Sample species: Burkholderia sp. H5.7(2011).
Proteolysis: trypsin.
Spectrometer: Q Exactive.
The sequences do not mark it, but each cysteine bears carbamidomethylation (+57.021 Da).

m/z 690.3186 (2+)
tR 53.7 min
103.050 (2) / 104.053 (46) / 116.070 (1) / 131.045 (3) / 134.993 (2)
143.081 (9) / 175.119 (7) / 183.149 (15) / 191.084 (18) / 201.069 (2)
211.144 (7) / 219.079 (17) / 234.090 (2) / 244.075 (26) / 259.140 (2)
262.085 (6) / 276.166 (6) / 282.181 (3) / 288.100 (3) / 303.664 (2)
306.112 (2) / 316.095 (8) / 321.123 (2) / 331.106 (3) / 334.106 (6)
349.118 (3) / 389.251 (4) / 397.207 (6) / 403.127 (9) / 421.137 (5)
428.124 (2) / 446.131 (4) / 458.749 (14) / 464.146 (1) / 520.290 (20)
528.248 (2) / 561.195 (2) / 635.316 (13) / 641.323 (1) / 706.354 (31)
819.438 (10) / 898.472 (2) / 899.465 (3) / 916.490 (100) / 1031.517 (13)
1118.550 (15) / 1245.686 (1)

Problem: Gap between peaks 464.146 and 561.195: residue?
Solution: The match is proline (P): gap 97.049, residue mass 97.053.

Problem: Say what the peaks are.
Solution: 175.12 = y1, 276.17 = y2, 389.25 = y3, 520.29 = y4, 635.32 = y5, 706.35 = y6, 819.44 = y7, 916.49 = y8, 458.75 = y8^2+, 1031.52 = y9, 1118.55 = y10, 131.05 = b1, 262.09 = b2, 349.12 = b3, 464.15 = b4, 561.20 = b5, 259.14 = y2-17, 898.47 = y8-18, 899.47 = y8-17, 244.08 = b2-18, 331.11 = b3-18, 446.13 = b4-18, 103.05 = a1, 234.09 = a2, 321.12 = a3, 183.15 = int PI-28, 191.08 = int MS-28, 201.07 = int MS-18, 211.14 = int PI, 219.08 = int MS, 282.18 = int PIA, 316.10 = int MSD-18, 334.11 = int MSD, 397.21 = int DPIA, 528.25 = int PIADM, 104.05 = imm. M

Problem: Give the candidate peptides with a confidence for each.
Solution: [Carbamyl]-SMSDPIADMLTR
Conf.: 90%

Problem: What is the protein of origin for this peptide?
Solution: Small ribosomal subunit protein uS8 (rpsH, A0A0J5WE48, Burkholderia cepacia), residues 2 to 13; number of other genes with the same peptide: 1.

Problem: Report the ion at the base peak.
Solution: The identity of the m/z 916.490 peak is y8: the last 8 residues (PIADMLTR), charge 1+.

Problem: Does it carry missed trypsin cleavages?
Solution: Missed cleavages: none.

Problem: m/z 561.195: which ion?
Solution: The ion b5 gives the peak at m/z 561.195; it corresponds to the first 5 residues (SMSDP), charge 1+.